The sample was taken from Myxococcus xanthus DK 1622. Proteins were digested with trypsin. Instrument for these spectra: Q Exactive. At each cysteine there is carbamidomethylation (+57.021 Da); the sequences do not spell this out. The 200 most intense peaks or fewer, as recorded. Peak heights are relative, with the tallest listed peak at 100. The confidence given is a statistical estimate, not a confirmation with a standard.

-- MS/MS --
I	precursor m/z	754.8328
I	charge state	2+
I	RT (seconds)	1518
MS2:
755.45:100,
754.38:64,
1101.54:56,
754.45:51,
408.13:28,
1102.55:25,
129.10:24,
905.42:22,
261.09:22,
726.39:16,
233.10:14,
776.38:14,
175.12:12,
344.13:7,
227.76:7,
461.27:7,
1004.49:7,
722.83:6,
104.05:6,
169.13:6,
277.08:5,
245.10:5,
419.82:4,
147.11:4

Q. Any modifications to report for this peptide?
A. Yes, report oxidation on M3.

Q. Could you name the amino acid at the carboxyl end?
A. K, that is, lysine.

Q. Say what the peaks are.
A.
104.05: imm. M
129.10: y1-H2O
147.11: y1
233.10: a2
245.10: internal-M[Oxidation]P
261.09: b2
277.08: internal-EM[Oxidation]
344.13: b3-CH4SO
408.13: b3
461.27: y5
776.38: y8
905.42: y9
1004.49: y10
1101.54: y11
1102.55: y11 M+1

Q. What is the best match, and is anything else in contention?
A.
  MEM[Oxidation]PVEAEDGGTVK - strong, 85%
  M[Oxidation]EMPVEAEDGGTVK - very weak, 10%
The doubt is over which residue is modified.

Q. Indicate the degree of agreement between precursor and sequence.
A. Computed m/z 754.8340, giving -1.6 ppm error.

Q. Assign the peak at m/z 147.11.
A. m/z 147.11 is labelled y1, which refers to the last residue (K), charge 1+.

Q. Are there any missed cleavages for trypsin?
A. No missed cleavages.

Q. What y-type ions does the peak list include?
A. y1, y5, y8, y9, y10 and y11.